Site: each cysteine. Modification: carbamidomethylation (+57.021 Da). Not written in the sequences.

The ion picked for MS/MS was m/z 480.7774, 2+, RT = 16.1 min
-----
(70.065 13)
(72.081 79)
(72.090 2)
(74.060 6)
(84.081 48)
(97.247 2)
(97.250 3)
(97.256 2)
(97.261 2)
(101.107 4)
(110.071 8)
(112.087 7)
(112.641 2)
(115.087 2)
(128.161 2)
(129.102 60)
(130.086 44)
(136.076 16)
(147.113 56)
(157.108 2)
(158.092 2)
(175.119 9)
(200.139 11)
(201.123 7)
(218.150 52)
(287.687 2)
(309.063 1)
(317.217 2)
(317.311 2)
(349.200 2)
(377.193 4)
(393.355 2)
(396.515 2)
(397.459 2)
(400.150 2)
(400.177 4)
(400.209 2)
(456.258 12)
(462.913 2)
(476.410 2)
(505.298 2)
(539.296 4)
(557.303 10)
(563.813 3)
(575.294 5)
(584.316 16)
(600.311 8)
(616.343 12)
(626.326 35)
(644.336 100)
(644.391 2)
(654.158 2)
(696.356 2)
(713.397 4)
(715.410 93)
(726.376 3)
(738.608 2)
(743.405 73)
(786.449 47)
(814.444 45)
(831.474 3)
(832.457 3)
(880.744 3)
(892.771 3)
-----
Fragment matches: 147.113 [y(1)], 218.150 [y(2)], 317.217 [y(3)], 505.298 [y(5)], 456.258 [b(4)], 557.303 [b(5)], 644.336 [b(6)], 743.405 [b(7)], 814.444 [b(8)], 129.102 [y(1)-18], 130.086 [y(1)-17], 200.139 [y(2)-18], 201.123 [y(2)-17], 539.296 [b(5)-18], 626.326 [b(6)-18], 726.376 [b(7)-17], 616.343 [a(6)], 715.410 [a(7)], 786.449 [a(8)], 72.081 [imm V], 74.060 [imm T], 84.081 [imm K-17], 101.107 [imm K], 112.087 [imm R-17]
Peptide: RAVETSVAK
Probability correct: 99%
Modified residues: none; Precursor error: +0.3 ppm; Matched intensity: 85%; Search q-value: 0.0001; Protein match: Putative rab15, 13, 10, 1, 35, 5, and (A0A3Q0KV72); Neutral mass: 959.540 Da; Order not shown by the fragments: R1-E4

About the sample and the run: Origin (species): Schistosoma mansoni. Recorded for this sample: material: esophageal fragment; time: adult, 45 days after mouse infection. The digest was prepared with trypsin.